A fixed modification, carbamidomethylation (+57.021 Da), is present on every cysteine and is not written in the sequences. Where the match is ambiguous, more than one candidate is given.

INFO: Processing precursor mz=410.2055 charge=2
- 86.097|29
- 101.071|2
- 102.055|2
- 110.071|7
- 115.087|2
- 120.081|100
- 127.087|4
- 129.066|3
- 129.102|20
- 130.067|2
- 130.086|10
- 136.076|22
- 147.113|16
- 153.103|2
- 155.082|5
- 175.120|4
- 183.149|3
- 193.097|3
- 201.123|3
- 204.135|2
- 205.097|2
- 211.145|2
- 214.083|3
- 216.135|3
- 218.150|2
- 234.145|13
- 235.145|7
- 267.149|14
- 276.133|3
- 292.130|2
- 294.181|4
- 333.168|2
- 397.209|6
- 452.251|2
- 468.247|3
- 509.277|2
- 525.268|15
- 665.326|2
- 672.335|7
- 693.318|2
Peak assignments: y1 = 147.113, y2 = 234.145, y3 = 397.209, y4 = 468.247, y5 = 525.268, y6 = 672.335, y1-H2O = 129.102, y1-NH3 = 130.086, y2-H2O = 216.135, a2 = 267.149, internal GA-CO = 101.071, internal GA = 129.066, internal FG = 205.097, internal FGA = 276.133, internal GAY = 292.130, Imm-F = 120.081, Imm-Y = 136.076
Best hit: FFGAYSK
Confidence in the match: very strong
Modified residues: none
Theoretical neutral mass: 818.3963 Da
Share of listed intensity explained: 72%
Cleavages seen: 6 of 6
Order taken from the database: none

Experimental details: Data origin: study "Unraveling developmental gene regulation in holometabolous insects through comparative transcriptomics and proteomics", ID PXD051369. Sample species: Bombyx mori. Experimental condition: material: whole animal; time: egg, freshly laid (white); stage: egg. Protein cleavage by trypsin. MS2 spectra: HCD, acquired on Orbitrap Exploris 480.